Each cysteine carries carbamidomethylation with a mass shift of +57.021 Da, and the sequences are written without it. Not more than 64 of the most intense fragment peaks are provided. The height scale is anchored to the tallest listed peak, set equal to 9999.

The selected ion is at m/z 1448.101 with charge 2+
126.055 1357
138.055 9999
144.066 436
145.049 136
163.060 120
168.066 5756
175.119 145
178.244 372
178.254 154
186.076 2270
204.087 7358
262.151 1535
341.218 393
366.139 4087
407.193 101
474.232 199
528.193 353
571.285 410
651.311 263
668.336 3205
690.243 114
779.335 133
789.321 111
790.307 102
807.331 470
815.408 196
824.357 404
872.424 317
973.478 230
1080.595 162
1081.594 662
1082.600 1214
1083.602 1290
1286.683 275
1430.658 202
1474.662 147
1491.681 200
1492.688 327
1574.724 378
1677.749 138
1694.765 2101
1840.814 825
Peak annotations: 138.055 HexNAc fragment oxonium | 144.066 HexNAc fragment oxonium | 168.066 HexNAc-2H2O oxonium | 175.119 y(1) | 186.076 HexNAc-H2O oxonium | 204.087 HexNAc oxonium | 262.151 y(2) | 366.139 HexHexNAc oxonium | 407.193 PPPD internal | 474.232 y(4) | 528.193 Hex2HexNAc oxonium | 571.285 y(5) | 651.311 y(6)-NH3 | 668.336 y(6) | 807.331 b(7)-NH3 | 815.408 y(7) | 824.357 b(7) | 872.424 y(8) | 973.478 y(9) | 1491.681 Y0 | 1492.688 Y0 13C | 1694.765 Y1 | 1840.814 Y1+Fuc
Suggested sequence: FEN(+1403.51)QTGFPPPDSR (prob. 0.90)
Modifications: an N-glycan of composition HexNAc3Hex4Fuc1 on N3
Theoretical neutral mass: 2894.1863 Da
Matched intensity: 85%
Bonds covered: 8 of 12
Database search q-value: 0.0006
Taxon: Homo sapiens

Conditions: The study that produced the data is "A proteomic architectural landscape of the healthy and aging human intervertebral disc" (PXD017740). Sample species: Homo sapiens. Conditions of this sample: material: intervertebral disc; extract: 4M guanidine hydrochloride extract, tryptic peptides; fraction: high pH reversed-phase fraction 2. Cleaved with trypsin. Instrument used: Orbitrap Fusion Lumos. Fragmentation used: HCD.